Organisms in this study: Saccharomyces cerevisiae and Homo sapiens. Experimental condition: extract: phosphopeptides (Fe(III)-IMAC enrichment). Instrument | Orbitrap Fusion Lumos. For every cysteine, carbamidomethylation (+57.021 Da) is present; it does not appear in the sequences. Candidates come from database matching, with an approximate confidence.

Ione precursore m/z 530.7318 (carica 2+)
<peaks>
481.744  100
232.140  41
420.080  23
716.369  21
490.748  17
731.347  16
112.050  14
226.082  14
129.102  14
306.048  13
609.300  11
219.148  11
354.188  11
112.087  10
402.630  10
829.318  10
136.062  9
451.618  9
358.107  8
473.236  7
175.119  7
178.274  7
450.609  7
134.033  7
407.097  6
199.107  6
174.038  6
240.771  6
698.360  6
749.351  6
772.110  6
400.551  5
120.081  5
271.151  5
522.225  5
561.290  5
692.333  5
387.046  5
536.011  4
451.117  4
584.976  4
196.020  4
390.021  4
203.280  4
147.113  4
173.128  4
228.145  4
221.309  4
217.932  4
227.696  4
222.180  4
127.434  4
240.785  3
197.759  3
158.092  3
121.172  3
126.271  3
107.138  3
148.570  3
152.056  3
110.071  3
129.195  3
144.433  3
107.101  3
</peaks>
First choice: RNT[Phospho]YVDGR
Confidence: confident, 99%
Close rivals: none close
Modified residues: phosphorylation on T3
Elemental formula: C40H66N15O17P
Calculated mass: 1059.4499 Da
Matched intensity: 40%
Cleavages seen: 4 of 7
Interpreted peaks: 175.119 = y1; 232.140 = y2; 609.300 = y5; 271.151 = b2; 829.318 = b6; 158.092 = y1-NH3; 692.333 = y6-H3PO4; 354.188 = b3-H3PO4; 731.347 = b6-H3PO4; 481.744 = prec-H3PO4++; 522.225 = prec-NH3++; 112.087 = immonium R-NH3